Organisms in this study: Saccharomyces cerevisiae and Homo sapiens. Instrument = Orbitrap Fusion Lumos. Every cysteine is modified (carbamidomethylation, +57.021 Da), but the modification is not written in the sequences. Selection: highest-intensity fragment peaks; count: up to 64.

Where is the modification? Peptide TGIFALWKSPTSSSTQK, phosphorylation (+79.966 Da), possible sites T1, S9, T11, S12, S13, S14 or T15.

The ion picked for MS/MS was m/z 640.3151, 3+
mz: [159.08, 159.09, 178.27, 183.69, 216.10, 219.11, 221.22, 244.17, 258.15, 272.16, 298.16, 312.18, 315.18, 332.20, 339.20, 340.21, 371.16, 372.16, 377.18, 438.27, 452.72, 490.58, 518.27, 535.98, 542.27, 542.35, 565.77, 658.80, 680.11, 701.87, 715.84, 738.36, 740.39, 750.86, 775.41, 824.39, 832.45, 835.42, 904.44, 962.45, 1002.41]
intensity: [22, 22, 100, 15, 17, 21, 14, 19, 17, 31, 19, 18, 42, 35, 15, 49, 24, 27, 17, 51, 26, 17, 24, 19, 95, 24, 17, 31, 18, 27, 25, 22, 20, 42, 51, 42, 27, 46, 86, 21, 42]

The residue carrying it is S9: TGIFALWKS[Phospho]PTSSSTQK. For y7+ at 738.36 and y8+ at 835.42, S9 gives a match and placement on T11 gives none. Looking at y7+ at 738.36 and y8+ at 835.42, the match is with S9, not with S12. There is a fit between y7+ at 738.36 and y8+ at 835.42 and S9, and none between y7+ at 738.36 and y8+ at 835.42 and S13.

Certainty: 0.98
Marked peaks: 159.08 [b2+] | 159.09 [imm W] | 219.11 [internal-FA] | 244.17 [a3+] | 258.15 [y2-NH3+] | 272.16 [b3+] | 315.18 [internal-WK] | 332.20 [internal-IFA] | 452.72 [y9-H3PO4++] | 518.27 [internal-FALW] | 658.80 [y11++] | 701.87 [y13-H3PO4++] | 738.36 [y7+] | 750.86 [y13++] | 775.41 [y14-H3PO4++] | 824.39 [y14++] | 835.42 [y8+] | 904.44 [y9-H3PO4+] | 1002.41 [y9+]